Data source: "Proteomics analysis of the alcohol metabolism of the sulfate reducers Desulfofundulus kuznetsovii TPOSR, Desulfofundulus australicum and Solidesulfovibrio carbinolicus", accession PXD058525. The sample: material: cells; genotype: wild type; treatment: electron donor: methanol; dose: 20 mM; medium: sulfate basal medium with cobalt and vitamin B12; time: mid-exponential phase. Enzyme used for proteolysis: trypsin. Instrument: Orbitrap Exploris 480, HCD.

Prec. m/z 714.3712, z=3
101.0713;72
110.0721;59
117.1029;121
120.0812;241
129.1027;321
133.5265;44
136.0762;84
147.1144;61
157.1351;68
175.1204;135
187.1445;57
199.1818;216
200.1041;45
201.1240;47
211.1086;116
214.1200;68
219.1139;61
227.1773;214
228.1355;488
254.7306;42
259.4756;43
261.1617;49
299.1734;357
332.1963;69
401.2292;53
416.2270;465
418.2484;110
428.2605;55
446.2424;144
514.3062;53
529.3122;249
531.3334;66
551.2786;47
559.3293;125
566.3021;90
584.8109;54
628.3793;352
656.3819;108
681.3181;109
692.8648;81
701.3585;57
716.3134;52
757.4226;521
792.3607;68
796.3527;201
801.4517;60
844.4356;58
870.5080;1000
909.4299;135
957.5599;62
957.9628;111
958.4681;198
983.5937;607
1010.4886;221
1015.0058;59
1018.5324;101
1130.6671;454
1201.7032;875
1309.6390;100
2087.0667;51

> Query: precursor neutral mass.
By the relation M = (m/z − 1.00728) × 3, M is 2140.092 Da.

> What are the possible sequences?
* LLASFDGKDAITLDDIYDR: very high

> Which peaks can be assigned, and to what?
175.12 [y1], 566.30 [y4], 681.32 [y5], 796.35 [y6], 909.43 [y7], 1010.49 [y8], 1309.64 [y11], 957.96 [y17(2+)], 227.18 [b2], 1018.53 [b10], 514.31 [b5-H2O], 199.18 [a2], 120.08 [imm(F)], 136.08 [imm(Y)], 958.47 [y17(2+) M+1]
Another precursor seems to contribute: VQAFIIEVLPSGR (2+), giving 228.14 [b2], 299.17 [b3], 416.23 [y4], 446.24 [b4], 529.31 [y5], 559.33 [b5], 628.38 [y6], 757.42 [y7], 801.45 [b7], 870.51 [y8], 983.59 [y9], 1130.67 [y10], 1201.70 [y11]